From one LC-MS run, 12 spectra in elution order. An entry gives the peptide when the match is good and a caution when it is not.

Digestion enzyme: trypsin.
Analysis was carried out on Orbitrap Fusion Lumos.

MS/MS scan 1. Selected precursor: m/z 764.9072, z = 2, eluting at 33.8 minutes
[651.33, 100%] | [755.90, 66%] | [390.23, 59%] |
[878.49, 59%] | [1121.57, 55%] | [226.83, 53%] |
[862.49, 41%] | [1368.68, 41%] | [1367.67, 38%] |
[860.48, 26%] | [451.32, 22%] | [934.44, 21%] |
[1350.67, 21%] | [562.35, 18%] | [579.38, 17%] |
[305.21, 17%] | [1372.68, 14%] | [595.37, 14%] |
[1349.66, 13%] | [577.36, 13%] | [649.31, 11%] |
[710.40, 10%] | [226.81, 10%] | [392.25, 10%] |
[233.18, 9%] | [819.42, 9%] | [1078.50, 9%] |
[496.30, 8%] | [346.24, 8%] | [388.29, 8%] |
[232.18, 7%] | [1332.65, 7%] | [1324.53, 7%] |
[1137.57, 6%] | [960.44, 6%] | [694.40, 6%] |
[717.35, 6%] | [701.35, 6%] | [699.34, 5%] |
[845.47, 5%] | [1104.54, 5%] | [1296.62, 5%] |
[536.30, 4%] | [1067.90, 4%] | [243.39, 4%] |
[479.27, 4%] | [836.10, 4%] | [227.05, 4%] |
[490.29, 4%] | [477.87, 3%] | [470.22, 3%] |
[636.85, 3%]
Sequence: no reliable match
Neutral mass: 1527.800 Da

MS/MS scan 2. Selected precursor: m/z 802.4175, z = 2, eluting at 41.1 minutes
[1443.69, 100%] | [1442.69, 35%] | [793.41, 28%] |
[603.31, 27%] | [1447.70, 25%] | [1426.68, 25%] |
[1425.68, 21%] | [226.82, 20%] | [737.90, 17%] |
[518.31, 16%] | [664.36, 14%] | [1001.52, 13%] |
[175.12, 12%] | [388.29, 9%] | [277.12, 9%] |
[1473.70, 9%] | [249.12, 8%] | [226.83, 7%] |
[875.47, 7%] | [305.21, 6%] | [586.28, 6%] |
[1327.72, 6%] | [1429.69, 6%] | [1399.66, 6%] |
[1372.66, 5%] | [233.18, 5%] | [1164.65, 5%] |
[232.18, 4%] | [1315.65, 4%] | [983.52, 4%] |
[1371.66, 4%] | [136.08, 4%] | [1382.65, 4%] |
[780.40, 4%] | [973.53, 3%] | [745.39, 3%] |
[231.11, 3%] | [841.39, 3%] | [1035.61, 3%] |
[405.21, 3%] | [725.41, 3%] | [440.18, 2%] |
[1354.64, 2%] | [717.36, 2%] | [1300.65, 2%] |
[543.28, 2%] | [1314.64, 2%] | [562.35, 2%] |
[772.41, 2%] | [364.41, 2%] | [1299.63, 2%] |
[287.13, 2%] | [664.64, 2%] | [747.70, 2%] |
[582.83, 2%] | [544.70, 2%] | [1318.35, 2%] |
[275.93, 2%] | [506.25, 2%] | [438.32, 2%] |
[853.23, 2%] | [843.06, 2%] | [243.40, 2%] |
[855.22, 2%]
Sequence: EFYEK(tmtpro)PTTER [0.99]
Elemental formula: C66[13C]7H111N15[15N]2O23 | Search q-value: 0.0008 | Neutral mass: 1602.820 Da
Explained peaks: 793.41: prec-H2O^2 | 603.31: y5 | 737.90: y9^2 | 518.31: y6^2 | 664.36: y8^2 | 1001.52: b5 | 175.12: y1 | 277.12: b2 | 249.12: a2 | 305.21: tag ion | 586.28: y5-NH3 | 1327.72: y8 | 1164.65: y7 | 983.52: b5-H2O | 136.08: immonium Y | 973.53: a5 | 1035.61: y6 | 405.21: y3 | 725.41: internal YEK(tmtpro) | 440.18: b3 | 287.13: y2-NH3 | 582.83: y7^2 | 506.25: y4

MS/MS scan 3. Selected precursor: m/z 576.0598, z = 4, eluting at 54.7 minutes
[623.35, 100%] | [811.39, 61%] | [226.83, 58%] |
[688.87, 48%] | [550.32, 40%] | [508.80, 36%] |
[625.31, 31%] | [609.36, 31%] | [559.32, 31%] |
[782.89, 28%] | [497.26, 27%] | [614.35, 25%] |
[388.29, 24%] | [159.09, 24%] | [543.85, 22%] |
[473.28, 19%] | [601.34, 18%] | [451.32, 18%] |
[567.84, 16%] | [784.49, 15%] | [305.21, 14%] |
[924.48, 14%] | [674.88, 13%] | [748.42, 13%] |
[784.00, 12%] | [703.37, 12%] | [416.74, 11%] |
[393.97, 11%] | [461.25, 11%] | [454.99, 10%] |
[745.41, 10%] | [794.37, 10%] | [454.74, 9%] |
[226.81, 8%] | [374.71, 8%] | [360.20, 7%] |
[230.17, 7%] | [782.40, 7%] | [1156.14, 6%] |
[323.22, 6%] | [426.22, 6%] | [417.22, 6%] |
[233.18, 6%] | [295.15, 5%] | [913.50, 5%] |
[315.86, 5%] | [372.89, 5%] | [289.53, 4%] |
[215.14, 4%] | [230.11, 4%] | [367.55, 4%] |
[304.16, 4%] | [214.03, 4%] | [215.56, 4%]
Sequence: (tmtpro)-RAHYLATQMIWQANHR as its M+1 isotope [0.99]
Elemental formula: C96[13C]7H159N31[15N]2O25S | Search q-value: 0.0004 | Neutral mass: 2300.210 Da (M+1 peak)
Explained peaks: 623.35: b8^2 | 811.39: y6 | 688.87: b9^2 | 550.32: b7-H2O^2 | 508.80: b6^2 | 625.31: y5 | 559.32: b7^2 | 497.26: y4 | 614.35: b8-H2O^2 | 159.09: immonium W | 473.28: b5^2 | 305.21: tag ion | 924.48: y7 | 416.74: b4^2 | 745.41: b10^2 | 794.37: y6-NH3 | 426.22: y3 | 295.15: y2-NH3 | 315.86: b5^3 | 230.11: internal TQ

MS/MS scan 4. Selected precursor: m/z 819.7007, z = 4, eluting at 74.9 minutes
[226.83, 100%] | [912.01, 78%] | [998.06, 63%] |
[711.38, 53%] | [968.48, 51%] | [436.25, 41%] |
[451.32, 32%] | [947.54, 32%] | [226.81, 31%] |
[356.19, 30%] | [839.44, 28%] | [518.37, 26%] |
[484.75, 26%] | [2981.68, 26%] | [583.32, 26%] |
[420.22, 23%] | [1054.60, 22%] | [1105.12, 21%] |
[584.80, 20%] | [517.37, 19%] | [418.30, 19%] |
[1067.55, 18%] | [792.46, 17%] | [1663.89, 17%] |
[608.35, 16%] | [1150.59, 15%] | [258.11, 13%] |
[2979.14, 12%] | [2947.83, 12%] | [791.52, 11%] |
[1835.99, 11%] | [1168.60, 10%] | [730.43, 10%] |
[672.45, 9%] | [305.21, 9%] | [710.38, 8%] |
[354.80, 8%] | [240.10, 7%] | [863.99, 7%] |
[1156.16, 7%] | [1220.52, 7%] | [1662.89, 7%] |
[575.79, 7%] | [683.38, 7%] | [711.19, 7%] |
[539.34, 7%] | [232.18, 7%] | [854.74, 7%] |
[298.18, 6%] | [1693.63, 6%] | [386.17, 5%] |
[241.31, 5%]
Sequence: (tmtpro)-MFQQEVTITAPN(-nh3)GLHTRPAAQFVK(tmtpro) [0.25]; (tmtpro)-MFQQEVTITAPNGLHTRPAAQ(-nh3)FVK(tmtpro) [0.10]
Neutral mass: 3274.774 Da
Explained peaks (first sequence): 912.01: y14^2 | 998.06: y16^2 | 711.38: b3 | 968.48: b5 | 436.25: b1 | 451.32: y1 | 947.54: y15^2 | 839.44: b4 | 583.32: b2 | 1054.60: y17^2 | 1105.12: y18^2 | 1067.55: b6 | 608.35: y14^3 | 1150.59: b7-H2O | 258.11: internal QE | 1168.60: b7 | 305.21: tag ion | 240.10: internal QE-H2O | 386.17: internal QQE

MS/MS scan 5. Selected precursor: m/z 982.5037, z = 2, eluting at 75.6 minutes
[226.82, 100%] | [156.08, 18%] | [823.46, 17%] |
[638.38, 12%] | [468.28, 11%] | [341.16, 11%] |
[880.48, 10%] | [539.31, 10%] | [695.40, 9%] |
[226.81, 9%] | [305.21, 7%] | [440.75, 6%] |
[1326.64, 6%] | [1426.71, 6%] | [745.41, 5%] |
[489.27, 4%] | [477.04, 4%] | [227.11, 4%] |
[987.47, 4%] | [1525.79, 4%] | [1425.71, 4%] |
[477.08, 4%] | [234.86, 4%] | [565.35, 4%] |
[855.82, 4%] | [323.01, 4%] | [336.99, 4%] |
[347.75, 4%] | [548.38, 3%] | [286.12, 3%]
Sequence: (tmtpro)-YAVGQGPMW(diox)VVVNAH [0.85]
Elemental formula: C83[13C]7H135N21[15N]2O24S | Neutral mass: 1962.993 Da
Explained peaks: 156.08: y1 | 823.46: b5 | 638.38: b3 | 468.28: b1 | 341.16: y3 | 880.48: b6 | 539.31: b2 | 695.40: b4 | 305.21: tag ion | 1326.64: b9 | 1426.71: b10 iso1 | 227.11: y2 | 987.47: y8 | 1425.71: b10 | 286.12: internal GPM

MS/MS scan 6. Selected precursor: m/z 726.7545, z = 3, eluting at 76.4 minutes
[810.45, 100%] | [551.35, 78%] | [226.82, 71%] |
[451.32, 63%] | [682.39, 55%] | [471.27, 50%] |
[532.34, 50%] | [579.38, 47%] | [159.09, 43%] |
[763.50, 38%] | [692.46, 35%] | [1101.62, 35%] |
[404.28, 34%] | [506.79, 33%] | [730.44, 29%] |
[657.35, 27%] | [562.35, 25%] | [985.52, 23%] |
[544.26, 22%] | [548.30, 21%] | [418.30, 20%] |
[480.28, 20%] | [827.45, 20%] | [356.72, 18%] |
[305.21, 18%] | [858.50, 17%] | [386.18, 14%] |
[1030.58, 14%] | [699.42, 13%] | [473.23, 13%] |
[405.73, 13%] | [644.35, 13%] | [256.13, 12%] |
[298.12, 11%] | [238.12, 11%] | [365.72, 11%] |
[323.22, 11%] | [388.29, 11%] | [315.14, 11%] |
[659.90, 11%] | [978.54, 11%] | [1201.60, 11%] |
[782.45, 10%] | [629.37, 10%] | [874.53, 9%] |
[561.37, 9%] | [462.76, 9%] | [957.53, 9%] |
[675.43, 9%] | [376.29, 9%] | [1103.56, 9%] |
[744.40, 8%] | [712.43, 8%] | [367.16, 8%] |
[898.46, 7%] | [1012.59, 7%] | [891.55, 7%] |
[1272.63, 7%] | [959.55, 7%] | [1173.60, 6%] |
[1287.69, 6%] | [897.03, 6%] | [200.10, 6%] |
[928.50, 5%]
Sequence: (tmtpro)-INPTQTAAWQALQK(tmtpro) [0.99]
Elemental formula: C86[13C]14H162N22[15N]4O27 | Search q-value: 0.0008 | Neutral mass: 2177.242 Da
Explained peaks: 451.32: y1 | 532.34: b2 | 579.38: y2 | 159.09: immonium W | 763.50: y4 | 692.46: y3 | 1101.62: b8 | 730.44: b4 | 562.35: y2-NH3 | 418.30: b1 | 305.21: tag ion | 858.50: b5 | 386.18: internal AWQ | 1030.58: b7 | 874.53: y5-NH3 | 561.37: y2-H2O | 675.43: y3-NH3 | 712.43: b4-H2O | 891.55: y5 | 959.55: b6 | 1287.69: b9

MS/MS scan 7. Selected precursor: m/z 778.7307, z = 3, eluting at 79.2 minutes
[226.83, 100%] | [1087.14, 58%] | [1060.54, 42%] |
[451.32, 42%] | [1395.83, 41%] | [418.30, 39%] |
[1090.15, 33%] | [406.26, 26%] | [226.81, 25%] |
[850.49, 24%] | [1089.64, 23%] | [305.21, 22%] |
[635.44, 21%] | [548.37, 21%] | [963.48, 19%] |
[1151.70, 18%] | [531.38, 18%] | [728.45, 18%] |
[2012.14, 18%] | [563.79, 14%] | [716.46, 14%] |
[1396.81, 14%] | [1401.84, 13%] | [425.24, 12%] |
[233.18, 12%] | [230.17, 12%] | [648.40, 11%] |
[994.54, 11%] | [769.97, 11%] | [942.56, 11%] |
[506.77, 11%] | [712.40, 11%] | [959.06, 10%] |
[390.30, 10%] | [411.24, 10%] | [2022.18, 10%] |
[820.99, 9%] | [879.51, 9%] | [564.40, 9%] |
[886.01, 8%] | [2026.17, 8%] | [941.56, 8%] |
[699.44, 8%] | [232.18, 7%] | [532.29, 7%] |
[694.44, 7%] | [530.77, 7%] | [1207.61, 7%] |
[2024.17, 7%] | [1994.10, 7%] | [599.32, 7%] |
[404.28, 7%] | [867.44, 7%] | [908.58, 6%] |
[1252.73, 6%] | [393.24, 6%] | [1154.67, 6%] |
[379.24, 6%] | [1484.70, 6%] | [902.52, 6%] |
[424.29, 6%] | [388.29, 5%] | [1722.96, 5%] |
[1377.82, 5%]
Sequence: (tmtpro)-FM(ox)LHYNFPPYSVGEVGR as its M+1 isotope [0.75]
Neutral mass: 2333.170 Da (M+1 peak)
Explained peaks: 1060.54: y10 | 305.21: tag ion | 963.48: y9 | 563.79: b6^2 | 425.24: b4^2 | 648.40: b3-CH4SO | 506.77: b5^2 | 712.40: b3 | 530.77: y10^2 | 1207.61: y11 | 599.32: b2 | 1484.70: y13 | 424.29: a1

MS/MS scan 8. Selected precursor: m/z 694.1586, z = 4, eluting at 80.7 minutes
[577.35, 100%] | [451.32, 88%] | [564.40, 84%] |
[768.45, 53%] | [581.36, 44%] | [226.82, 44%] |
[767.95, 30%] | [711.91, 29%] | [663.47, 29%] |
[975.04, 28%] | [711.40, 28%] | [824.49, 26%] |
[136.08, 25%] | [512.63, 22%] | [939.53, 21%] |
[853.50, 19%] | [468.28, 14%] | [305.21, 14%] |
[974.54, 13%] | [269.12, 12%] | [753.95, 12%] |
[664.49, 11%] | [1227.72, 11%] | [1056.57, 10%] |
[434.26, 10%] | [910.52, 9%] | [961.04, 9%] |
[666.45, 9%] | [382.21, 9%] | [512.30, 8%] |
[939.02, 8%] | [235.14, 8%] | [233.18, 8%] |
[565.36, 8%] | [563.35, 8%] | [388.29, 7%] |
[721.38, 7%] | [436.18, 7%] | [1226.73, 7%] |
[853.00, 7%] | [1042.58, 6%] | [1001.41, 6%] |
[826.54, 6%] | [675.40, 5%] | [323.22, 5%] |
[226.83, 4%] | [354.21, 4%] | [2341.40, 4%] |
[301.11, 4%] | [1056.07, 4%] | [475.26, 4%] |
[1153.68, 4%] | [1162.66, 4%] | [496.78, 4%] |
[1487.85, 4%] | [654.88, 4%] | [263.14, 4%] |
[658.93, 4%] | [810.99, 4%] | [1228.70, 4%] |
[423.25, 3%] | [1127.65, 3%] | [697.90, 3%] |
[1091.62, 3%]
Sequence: (tmtpro)-EWTK(tmtpro)PGNLIGN(deam)GAYVLK(tmtpro) [0.98]
Elemental formula: C110[13C]21H208N24[15N]6O34 | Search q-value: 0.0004 | Neutral mass: 2772.605 Da
Explained peaks: 577.35: b4^2 | 451.32: y1 | 564.40: y2 | 768.45: b8^2 iso1 | 767.95: b8^2 | 711.91: b7^2 iso1 | 663.47: y3 | 975.04: b13^2 iso1 | 711.40: b7^2 | 824.49: b9^2 | 136.08: immonium Y | 305.21: tag ion | 974.54: b13^2 | 269.12: internal PGN | 1056.57: b14^2 iso1 | 434.26: b1 | 910.52: b11^2 | 382.21: internal PGNL | 939.02: b12^2 | 235.14: internal YV-CO | 721.38: b3 | 853.00: b10^2 | 826.54: y4 | 301.11: internal GN(deam)GA | 1056.07: b14^2 | 1153.68: b4 | 263.14: internal YV

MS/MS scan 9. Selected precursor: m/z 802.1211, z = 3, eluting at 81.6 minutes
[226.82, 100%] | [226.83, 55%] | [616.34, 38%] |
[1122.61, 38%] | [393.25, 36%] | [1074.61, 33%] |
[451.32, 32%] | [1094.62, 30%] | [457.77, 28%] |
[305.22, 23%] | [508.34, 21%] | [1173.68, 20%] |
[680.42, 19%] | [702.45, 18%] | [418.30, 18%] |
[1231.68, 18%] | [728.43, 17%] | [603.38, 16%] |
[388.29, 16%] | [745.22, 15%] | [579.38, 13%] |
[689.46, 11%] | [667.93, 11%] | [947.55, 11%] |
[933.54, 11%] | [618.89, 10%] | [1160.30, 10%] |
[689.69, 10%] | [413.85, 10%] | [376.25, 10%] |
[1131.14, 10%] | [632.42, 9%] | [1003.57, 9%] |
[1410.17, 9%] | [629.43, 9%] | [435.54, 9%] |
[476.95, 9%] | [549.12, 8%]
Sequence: (tmtpro)-ALNVTEAAVHFD(-h2o)GITAGK(tmtpro) [0.85]
Elemental formula: C96[13C]14H176N24[15N]4O31 | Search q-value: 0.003 | Neutral mass: 2403.341 Da
Explained peaks: 616.34: y9^2 | 1074.61: b8 | 451.32: y1 | 1094.62: y8 | 305.22: tag ion | 508.34: y2 | 1173.68: b9 | 680.42: y4 | 702.45: b4 | 1231.68: y9 | 603.38: b3 | 579.38: y3 | 947.55: y7 | 376.25: b1 | 1003.57: b7

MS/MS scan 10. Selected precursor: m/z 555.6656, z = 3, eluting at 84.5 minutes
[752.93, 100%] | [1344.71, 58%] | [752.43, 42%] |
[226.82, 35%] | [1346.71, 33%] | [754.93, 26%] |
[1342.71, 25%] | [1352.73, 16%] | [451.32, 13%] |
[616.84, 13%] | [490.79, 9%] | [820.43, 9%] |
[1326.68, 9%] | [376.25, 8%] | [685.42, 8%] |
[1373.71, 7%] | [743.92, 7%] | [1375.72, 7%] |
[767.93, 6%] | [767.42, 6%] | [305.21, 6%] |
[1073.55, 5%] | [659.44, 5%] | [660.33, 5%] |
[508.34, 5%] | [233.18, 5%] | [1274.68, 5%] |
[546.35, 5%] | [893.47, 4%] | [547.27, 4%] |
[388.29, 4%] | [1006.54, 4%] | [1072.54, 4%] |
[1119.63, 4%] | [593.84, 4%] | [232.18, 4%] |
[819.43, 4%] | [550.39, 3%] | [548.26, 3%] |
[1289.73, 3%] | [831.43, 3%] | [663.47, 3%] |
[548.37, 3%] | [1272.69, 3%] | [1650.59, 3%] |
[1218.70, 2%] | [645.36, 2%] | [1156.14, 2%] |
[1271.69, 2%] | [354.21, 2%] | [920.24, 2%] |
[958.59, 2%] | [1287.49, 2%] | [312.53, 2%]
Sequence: (tmtpro)-AAVLLADSFK(tmtpro), carrying a sodium ion in place of a proton (+21.982 Da) at an undetermined site [0.40]
Neutral mass: 1663.975 Da
Explained peaks: 451.32: y1 | 376.25: b1 | 685.42: y3 | 305.21: tag ion | 659.44: b4 | 546.35: b3 | 893.47: y5 | 1006.54: y6 | 1119.63: y7 | 1289.73: y9 | 1218.70: y8 | 645.36: y9^2

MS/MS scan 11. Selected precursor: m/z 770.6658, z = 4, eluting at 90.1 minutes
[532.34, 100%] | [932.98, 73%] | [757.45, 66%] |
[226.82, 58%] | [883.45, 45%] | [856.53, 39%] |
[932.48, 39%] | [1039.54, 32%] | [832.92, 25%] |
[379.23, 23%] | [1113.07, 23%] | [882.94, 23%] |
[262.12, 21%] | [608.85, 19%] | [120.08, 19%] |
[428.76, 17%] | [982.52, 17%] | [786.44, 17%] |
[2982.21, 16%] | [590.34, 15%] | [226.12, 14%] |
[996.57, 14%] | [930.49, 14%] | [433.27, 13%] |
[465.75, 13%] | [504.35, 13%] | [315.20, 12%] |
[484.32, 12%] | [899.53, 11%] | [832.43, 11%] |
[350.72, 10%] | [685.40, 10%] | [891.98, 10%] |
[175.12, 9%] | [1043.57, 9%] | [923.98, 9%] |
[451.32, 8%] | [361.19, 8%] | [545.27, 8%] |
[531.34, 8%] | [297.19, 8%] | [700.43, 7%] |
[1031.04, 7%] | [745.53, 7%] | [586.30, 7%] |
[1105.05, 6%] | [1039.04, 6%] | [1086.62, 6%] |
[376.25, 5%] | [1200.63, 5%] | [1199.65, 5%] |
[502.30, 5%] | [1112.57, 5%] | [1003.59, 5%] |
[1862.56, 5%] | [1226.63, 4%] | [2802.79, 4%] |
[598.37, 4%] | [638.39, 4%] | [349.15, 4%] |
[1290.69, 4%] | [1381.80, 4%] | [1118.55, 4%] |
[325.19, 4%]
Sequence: (tmtpro)-AGVPAGVFNVVTGSAGAVGNELTSNPLVR + a sodium ion in place of a proton (+21.982 Da) (site open) [0.90]
Neutral mass: 3078.634 Da
Explained peaks: 532.34: b3 | 932.98: y19^2 iso1 | 757.45: b6 | 883.45: y18^2 iso1 | 856.53: b7 | 932.48: y19^2 | 882.94: y18^2 | 262.12: internal FN | 120.08: immonium F | 786.44: y7 | 226.12: internal PAG | 433.27: b2 | 504.35: a3 | 484.32: y4 | 899.53: y8 | 832.43: y17^2 | 685.40: y6 | 175.12: y1 | 923.98: y19-NH3^2 | 361.19: internal VFN | 700.43: b5 | 586.30: internal PAGVFN | 1039.04: y21^2 | 376.25: b1 | 1112.57: y22^2 | 1003.59: b8 | 598.37: y5 | 325.19: internal NPL

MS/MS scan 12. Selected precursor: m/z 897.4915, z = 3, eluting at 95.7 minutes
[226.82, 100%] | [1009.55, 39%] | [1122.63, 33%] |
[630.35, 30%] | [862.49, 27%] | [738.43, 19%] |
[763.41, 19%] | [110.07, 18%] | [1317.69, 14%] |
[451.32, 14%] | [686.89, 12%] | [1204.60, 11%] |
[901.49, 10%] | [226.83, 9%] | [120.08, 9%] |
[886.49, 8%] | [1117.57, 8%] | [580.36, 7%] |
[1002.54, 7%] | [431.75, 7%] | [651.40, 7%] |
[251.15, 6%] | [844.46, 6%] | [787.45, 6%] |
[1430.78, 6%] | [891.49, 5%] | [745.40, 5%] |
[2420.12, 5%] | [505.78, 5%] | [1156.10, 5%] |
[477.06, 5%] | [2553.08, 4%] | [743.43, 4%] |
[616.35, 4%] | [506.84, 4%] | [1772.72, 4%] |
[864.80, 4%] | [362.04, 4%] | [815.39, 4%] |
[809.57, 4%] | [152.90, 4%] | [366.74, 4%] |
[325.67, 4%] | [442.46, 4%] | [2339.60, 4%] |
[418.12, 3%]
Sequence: (tmtpro)-TIEDVFIHLLSDTYSAEK(tmtpro) as its M+1 isotope [0.99]
Elemental formula: C110[13C]14H195N23[15N]4O38 | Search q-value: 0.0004 | Neutral mass: 2689.453 Da (M+1 peak)
Explained peaks: 1009.55: b6 | 1122.63: b7 | 630.35: b8^2 | 862.49: b5 | 738.43: y4 | 763.41: b4 | 110.07: immonium H | 1317.69: y9 | 451.32: y1 | 686.89: b9^2 | 1204.60: y8 | 901.49: y5 | 120.08: immonium F | 1117.57: y7 | 580.36: y2 | 1002.54: y6 | 651.40: y3 | 251.15: internal IH | 844.46: b12^2 | 1430.78: y10 | 891.49: prec-NH3^3 | 745.40: b4-H2O | 743.43: b10^2